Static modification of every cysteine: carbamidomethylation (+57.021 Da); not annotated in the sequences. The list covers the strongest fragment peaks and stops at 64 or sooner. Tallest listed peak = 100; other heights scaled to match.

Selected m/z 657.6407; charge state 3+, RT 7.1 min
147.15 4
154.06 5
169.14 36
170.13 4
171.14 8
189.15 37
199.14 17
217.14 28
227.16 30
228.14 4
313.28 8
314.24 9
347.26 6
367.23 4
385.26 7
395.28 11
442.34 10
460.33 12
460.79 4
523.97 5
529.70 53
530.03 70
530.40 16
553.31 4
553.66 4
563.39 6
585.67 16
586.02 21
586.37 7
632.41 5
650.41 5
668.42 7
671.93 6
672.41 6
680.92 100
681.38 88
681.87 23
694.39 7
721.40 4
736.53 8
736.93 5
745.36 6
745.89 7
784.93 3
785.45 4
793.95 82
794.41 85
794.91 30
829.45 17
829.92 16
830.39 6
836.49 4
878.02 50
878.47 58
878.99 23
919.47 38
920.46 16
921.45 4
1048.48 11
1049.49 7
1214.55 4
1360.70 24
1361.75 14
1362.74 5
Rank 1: SEPAPEPSKEPQMSEAEK (prob. 0.99)
Modified residues: none
Formula: C82H131N21O33S
Monoisotopic mass: 1969.8939 Da
Cleavages seen: 12 of 17
Measured neutral mass: 1969.900 Da
Order not shown by the fragments: S1-E2, S8-K9, P11-Q12, S14-E15, A16-E17
Peak annotations:
| m/z | ion |
|---|---|
| 147.15 | y1 |
| 347.26 | y3 |
| 563.39 | y5 |
| 694.39 | y6 |
| 919.47 | y8 |
| 460.33 | y8^2 |
| 1048.48 | y9 |
| 632.41 | y11^2 |
| 1360.70 | y12 |
| 680.92 | y12^2 |
| 745.36 | y13^2 |
| 793.95 | y14^2 |
| 530.03 | y14^3 |
| 829.45 | y15^2 |
| 878.02 | y16^2 |
| 586.02 | y16^3 |
| 217.14 | b2 |
| 314.24 | b3 |
| 385.26 | b4 |
| 671.93 | y12-H2O^2 |
| 736.53 | y13-H2O^2 |
| 784.93 | y14-H2O^2 |
| 199.14 | b2-H2O |
| 367.23 | b4-H2O |
| 189.15 | a2 |
| 920.46 | y8 isotope |
| 1049.49 | y9 isotope |
| 1361.75 | y12 isotope |

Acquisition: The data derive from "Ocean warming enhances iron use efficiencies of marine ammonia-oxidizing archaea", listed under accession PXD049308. Taxon: Nitrosopumilus maritimus SCM1. Recorded for this sample: strain: SCM1; material: whole cells; medium: trace metal clean medium with 1 mM ammonia. Digestion protease: trypsin. The spectra were recorded on Orbitrap Fusion. Fragment tolerance: 0.5 m/z.